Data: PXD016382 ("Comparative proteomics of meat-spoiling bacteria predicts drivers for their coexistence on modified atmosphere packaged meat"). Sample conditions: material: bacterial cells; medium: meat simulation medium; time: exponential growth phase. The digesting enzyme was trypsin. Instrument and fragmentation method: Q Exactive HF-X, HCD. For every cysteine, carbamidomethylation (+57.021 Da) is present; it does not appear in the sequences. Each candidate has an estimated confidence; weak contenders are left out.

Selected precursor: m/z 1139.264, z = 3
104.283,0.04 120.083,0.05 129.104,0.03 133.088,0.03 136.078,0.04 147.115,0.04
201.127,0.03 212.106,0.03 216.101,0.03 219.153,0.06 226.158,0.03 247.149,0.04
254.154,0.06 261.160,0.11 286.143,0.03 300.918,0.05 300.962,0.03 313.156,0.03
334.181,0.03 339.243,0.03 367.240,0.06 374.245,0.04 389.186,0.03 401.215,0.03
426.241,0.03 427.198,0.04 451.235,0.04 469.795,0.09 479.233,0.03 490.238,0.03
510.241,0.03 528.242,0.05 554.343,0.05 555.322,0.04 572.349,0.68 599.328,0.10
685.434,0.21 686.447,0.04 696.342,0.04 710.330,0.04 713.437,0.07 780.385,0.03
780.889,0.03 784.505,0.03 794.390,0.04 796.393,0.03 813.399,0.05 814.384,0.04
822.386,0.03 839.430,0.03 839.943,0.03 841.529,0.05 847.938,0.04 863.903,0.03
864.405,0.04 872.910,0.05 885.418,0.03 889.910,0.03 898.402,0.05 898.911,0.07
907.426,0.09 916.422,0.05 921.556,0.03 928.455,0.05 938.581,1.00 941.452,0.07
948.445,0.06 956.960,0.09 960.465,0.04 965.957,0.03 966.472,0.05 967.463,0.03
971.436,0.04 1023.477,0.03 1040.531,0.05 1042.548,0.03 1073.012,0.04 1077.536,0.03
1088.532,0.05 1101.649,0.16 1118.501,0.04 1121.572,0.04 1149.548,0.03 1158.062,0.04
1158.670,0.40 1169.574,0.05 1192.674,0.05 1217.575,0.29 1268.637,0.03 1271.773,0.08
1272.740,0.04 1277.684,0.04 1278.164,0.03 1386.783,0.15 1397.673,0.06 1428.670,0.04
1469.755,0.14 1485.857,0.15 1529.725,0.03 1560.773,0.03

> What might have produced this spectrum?
VFSSSPAHFGAEPNTNTSVVDLGYPGVLPTLNK
Posterior probability: 0.99

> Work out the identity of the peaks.
  147.115 y1
  261.160 y2
  374.245 y3
  572.349 y5
  685.434 y6
  784.505 y7
  841.529 y8
  938.581 y9
  469.795 y9++
  1101.649 y10
  1158.670 y11
  1386.783 y13
  1485.857 y14
  247.149 b2
  334.181 b3
  813.399 b8
  960.465 b9
  1088.532 b11
  1217.575 b12
  1428.670 b14
  1529.725 b15
  822.386 b16++
  872.910 b17++
  916.422 b18++
  965.957 b19++
  1073.012 b21++
  1158.062 b23++
  129.104 y1-H2O
  554.343 y5-H2O
  555.322 y5-NH3
  921.556 y9-NH3
  490.238 b5-H2O
  863.903 b17-H2O++
  864.405 b17-NH3++
  907.426 b18-H2O++
  956.960 b19-H2O++
  1149.548 b23-NH3++
  219.153 a2
  212.106 internal-PN
  216.101 internal-NT
  254.154 internal-PGV
  286.143 internal-DLG
  313.156 internal-PNT
  367.240 internal-PGVL
  426.241 internal-PTLN
  427.198 internal-PNTN
  120.083 imm. F
  136.078 imm. Y